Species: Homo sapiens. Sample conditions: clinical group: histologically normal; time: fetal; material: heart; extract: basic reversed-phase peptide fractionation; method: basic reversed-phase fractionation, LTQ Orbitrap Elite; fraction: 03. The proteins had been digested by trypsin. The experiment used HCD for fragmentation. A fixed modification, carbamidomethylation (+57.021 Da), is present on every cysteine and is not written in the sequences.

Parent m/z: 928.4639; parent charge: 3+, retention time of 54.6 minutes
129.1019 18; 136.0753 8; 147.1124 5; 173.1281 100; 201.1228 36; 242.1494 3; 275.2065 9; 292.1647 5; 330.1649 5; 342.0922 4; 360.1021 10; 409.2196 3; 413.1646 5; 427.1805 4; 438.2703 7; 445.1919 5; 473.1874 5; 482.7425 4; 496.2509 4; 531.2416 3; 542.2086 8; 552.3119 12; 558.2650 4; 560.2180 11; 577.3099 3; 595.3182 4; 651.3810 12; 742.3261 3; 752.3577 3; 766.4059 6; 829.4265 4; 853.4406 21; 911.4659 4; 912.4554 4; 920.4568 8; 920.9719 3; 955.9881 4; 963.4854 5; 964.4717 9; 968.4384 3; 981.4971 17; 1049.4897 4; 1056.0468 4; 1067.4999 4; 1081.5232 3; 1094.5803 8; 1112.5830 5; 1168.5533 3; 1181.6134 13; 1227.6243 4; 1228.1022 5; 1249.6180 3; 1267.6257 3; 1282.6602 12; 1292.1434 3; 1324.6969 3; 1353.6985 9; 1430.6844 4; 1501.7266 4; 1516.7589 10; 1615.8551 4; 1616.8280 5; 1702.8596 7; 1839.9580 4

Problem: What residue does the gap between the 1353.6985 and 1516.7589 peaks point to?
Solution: Subtraction gives 163.0604, which matches the residue mass of tyrosine (Y) (163.0633).

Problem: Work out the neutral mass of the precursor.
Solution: With 1.00728 as the proton mass, (m/z − 1.00728) × 3 = 2782.370 Da.

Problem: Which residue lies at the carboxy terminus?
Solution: Residue: lysine (K).

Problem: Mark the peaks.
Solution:
147.11,y1
275.21,y2
438.27,y3
552.31,y4
651.38,y5
766.41,y6
853.44,y7
981.50,y8
1094.58,y9
1181.61,y10
1282.66,y11
1353.70,y12
1516.76,y13
1702.86,y15
920.46,y16^2+
955.99,y17^2+
1056.05,y19^2+
1112.58,y20^2+
201.12,b2
330.16,b3
445.19,b4
560.22,b5
1081.52,b10
1168.55,b11
1430.68,b13
1501.73,b14
129.10,y1-H2O
963.49,y8-H2O
964.47,y8-NH3
482.74,y8-NH3^2+
911.47,y16-H2O^2+
427.18,b4-H2O
542.21,b5-H2O
742.33,b7-H2O
173.13,a2
242.15,int. LQ
292.16,int. YK
342.09,int. EDD-H2O
360.10,int. EDD
409.22,int. SLAH
473.19,int. LEDD
136.08,imm(Y)

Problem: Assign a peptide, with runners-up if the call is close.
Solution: SLEDDISLAHSVYATSLQSDVNYKK
Estimated confidence: very high, 99%

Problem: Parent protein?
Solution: Nebulin-related-anchoring protein (NRAP, Q86VF7), residues 1081 to 1105.

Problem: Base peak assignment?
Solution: The ion at m/z 173.1281 is a2, corresponding to the first 2 residues (SL), charge 1+, minus CO.